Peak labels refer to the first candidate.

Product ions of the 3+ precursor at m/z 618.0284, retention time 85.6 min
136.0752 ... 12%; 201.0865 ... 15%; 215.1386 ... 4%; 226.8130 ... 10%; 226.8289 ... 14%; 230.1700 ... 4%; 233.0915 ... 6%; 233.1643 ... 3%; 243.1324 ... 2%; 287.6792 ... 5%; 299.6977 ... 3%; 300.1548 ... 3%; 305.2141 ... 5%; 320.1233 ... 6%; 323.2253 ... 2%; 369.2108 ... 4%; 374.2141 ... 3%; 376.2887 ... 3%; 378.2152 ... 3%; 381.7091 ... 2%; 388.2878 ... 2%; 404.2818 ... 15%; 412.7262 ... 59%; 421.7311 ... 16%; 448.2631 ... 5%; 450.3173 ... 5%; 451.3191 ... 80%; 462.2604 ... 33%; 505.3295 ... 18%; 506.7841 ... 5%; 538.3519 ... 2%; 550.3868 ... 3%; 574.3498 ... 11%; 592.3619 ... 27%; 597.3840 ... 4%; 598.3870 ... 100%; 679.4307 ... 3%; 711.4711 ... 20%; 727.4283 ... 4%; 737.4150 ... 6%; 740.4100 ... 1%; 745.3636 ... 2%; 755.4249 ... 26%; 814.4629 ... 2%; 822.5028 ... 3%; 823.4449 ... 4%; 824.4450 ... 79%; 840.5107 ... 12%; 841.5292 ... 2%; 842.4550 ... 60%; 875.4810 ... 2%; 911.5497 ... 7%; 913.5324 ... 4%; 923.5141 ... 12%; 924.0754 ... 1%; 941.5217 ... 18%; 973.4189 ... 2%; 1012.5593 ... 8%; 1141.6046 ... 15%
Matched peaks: y1 (451.3191) | y2 (598.3870) | y2++ (299.6977) | y3 (711.4711) | y4 (840.5107) | y5 (911.5497) | b1 (404.2818) | b2 (505.3295) | b3 (592.3619) | b4 (755.4249) | b5 (842.4550) | b6 (941.5217) | b7 (1012.5593) | b8 (1141.6046) | y4-H2O (822.5028) | b3-H2O (574.3498) | b4-H2O (737.4150) | b5-H2O (824.4450) | b6-H2O (923.5141) | a1 (376.2887) | a4 (727.4283) | a5 (814.4629) | a6 (913.5324) | AE internal (201.0865) | EL-CO internal (215.1386) | EL internal (243.1324) | VAE internal (300.1548) | imm. Y (136.0752) | intact tag (305.2141)
Suggested sequence: [+304.2071]-VTSYSVAELFK[+304.2071]
Certainty: very high
PTMs: a TMTpro tag on the N-terminus and a TMTpro tag on K11 | Precursor mass error: -0.3 ppm | Matched intensity: 73% | Bonds covered: 10 of 10 | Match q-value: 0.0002 | Precursor neutral mass: 1851.063 Da | Stretches of unproven order: none

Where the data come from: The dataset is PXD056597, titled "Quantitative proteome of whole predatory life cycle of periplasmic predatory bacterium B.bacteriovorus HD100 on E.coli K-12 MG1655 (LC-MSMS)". Species of origin: Bdellovibrio bacteriovorus HD100. Recorded for this sample: strain: HD100 and K-12 MG1655; material: cell pellet; genotype: wild type; medium: Ca/HEPES buffer. Cleavage enzyme: trypsin. The spectra were recorded on Orbitrap Fusion Lumos.